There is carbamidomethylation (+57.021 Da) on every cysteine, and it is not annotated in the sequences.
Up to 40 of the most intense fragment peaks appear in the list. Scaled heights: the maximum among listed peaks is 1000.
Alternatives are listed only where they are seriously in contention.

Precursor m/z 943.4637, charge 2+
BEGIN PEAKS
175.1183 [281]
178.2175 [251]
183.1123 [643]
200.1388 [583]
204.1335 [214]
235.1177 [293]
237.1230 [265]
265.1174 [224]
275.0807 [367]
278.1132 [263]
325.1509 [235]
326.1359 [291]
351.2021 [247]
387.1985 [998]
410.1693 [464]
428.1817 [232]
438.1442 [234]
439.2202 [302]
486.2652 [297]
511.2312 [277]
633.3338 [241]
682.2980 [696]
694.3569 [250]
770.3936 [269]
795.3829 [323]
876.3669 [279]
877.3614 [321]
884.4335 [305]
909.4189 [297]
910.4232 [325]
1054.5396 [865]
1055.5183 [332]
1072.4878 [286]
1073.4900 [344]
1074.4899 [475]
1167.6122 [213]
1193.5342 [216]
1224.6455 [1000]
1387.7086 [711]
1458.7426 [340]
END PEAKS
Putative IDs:
  YTYAYGLGLNHFVPDR (very high)
Modified residues: none; Chemical formula: C89H124N22O24; Theoretical neutral mass: 1884.9159 Da; Precursor error: -1.6 ppm; Backbone bonds with an ion: 11 of 15; Source protein: Retinoid isomerohydrolase (RPE65, Q16518); Species: Homo sapiens; Observed mass: 1884.913 Da; Termini: one end was not made by the enzyme
Ion assignments:
  175.1183 y1
  237.1230 a2
  265.1174 b2
  387.1985 y3
  410.1693 b3-18
  428.1817 b3
  486.2652 y4
  633.3338 y5
  694.3569 y12^2
  770.3936 y6
  884.4335 y7
  1054.5396 y9
  1224.6455 y11
  1387.7086 y12
  1458.7426 y13

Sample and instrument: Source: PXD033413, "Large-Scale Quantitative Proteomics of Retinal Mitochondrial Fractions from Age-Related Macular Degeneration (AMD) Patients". This one is from Homo sapiens. The sample: material: retinal pigment epithelium, organelle-enriched fraction; clinical group: no AMD (Minnesota Grading System stage 1). Protein digestion was performed with trypsin. The data come from Orbitrap Fusion Lumos.